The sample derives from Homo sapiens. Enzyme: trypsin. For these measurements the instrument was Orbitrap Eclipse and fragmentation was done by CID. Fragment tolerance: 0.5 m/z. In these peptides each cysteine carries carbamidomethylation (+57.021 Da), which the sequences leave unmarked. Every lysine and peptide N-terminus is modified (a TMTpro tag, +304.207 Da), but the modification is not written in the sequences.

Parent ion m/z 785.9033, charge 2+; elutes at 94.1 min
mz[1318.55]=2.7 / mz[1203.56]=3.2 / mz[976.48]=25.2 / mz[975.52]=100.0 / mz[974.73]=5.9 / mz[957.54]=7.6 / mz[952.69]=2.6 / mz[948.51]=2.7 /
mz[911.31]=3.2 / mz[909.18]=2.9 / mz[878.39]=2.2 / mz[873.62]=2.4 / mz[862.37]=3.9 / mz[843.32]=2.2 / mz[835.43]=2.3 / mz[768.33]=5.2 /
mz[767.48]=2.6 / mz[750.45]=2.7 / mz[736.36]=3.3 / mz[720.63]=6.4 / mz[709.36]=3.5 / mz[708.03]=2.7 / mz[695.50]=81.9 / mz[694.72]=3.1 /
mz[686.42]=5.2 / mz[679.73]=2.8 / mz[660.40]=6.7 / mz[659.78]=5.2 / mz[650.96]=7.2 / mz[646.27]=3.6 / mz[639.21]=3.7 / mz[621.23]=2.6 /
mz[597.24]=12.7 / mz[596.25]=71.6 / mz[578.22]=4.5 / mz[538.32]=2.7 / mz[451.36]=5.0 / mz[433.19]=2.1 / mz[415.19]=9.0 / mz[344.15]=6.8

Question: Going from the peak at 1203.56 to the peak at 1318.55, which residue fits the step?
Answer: The observed gap, 114.99, agrees with the residue mass of aspartate (D), 115.03.

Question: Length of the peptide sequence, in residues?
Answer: 11 residues.

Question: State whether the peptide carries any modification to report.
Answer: No, nothing to report.

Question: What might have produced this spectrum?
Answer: ELLDSLPMDAY
Reliability: 99%
Alternative assignments: n/a

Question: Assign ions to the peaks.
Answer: b6 at 975.52 | y5 at 596.25 | b6+i at 976.48 | y5+i at 597.24 | b6-H2O at 957.54 | b3 at 660.40 | y5-H2O at 578.22 | b5 at 862.37 | y6 at 709.36 | b8 at 1203.56 | y8 at 911.31 | b9 at 1318.55

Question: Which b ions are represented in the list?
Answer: b3, b5, b6, b8 and b9.

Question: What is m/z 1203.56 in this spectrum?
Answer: What appears at m/z 1203.56 is b8, namely the first 8 residues (ELLDSLPM), charge 1+.

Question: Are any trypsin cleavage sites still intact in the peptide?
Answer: No site was missed.